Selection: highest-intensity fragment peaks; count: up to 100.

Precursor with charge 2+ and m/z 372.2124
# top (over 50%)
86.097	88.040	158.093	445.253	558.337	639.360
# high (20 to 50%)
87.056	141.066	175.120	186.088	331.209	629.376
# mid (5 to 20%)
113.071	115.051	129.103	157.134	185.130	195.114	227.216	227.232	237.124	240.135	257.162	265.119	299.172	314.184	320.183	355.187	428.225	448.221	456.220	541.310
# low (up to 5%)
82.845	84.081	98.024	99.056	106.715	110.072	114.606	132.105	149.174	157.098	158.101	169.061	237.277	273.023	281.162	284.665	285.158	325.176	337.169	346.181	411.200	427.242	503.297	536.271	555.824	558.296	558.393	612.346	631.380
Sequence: NALNGVR, almost certain, 99%
Formula: C30H54N12O10
Calculated monoisotopic mass: 742.4086 Da
Explained intensity: 64%
Precursor neutral mass: 742.410 Da
Order not shown by the fragments: G5-V6
Assigned peaks: y_4 (445.25), a_2 (158.09), y_5 (558.34), imm. L/I (86.10), b_2 (186.09), y_1 (175.12), a_1 (87.06), y_6 (629.38), y_3 (331.21), y_4-NH3 (428.23), internal-AL-CO (157.13), b_3 (299.17), internal-AL (185.13), y_5-NH3 (541.31), internal-GV-CO (129.10), y_3-NH3 (314.18), y_2-NH3 (257.16), b_3-H2O (281.16), internal-LNG (285.16), y_4-H2O (427.24), b_2-NH3 (169.06), y_6-NH3 (612.35), internal-GV (157.10)

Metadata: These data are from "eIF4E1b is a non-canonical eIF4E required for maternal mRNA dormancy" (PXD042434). The sample derives from Danio rerio. The peptides come from proteins digested with trypsin. Fragmentation = HCD.